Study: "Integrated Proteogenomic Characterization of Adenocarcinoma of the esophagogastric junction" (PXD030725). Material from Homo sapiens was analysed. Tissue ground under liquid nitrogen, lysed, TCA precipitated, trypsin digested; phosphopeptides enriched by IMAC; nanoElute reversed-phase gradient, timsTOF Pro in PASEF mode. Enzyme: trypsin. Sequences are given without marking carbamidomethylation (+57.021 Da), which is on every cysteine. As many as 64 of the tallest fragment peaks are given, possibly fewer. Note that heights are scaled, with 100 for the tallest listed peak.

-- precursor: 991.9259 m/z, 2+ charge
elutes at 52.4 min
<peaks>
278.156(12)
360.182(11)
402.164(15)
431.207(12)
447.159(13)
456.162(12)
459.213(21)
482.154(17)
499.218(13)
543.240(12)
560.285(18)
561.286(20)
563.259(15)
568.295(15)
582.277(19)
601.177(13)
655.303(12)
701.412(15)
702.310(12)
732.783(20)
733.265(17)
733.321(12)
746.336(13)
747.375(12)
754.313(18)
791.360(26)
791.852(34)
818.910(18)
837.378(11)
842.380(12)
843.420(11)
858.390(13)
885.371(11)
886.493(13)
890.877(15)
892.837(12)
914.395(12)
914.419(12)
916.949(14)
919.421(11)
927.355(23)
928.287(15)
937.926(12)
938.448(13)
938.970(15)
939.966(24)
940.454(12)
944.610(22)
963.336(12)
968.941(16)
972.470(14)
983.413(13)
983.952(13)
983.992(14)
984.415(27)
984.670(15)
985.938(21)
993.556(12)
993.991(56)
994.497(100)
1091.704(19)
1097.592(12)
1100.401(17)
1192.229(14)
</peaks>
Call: ASQDPLCGLCGNFNGNMK (0.60)
Observed mass: 1981.837 Da
Peak annotations: y14++ (791.36) | b7-H2O (754.31) | b4 (402.16) | y5 (563.26) | b5 (499.22) | precursor-NH3++ (983.41) | y2 (278.16) | y4-H2O (431.21)